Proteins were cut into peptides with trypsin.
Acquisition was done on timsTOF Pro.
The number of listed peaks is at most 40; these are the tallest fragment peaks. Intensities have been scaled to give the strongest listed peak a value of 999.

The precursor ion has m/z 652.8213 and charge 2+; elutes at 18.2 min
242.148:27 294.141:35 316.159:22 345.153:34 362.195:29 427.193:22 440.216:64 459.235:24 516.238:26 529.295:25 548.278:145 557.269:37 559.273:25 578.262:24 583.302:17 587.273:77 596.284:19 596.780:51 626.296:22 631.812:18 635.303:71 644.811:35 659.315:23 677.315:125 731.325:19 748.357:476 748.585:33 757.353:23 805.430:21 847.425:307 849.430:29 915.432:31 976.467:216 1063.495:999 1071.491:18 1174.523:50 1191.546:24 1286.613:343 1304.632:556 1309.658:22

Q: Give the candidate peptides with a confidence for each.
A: LQSEVAEWQSK
Match confidence: firm
Competing matches: nothing close

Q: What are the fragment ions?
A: b(2) 242.148; b(4)-H2O 440.216; y(4) 548.278; y(10)-H2O 2+ 587.273; y(10) 2+ 596.284; y(5)-H2O 659.315; y(5) 677.315; y(6)-NH3 731.325; y(6) 748.357; y(7) 847.425; y(8) 976.467; y(9) 1063.495; b(9) 1071.491; y(10)-NH3 1174.523; y(10) 1191.546; precursor 1304.632

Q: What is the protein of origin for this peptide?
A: Kinesin motor domain-containing protein (PDIGIT_LOCUS701, A0A9W4XDF8), residues 1201 to 1211.

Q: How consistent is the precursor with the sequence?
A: The calculated value is m/z 652.8277, and the resulting error is -9.8 ppm.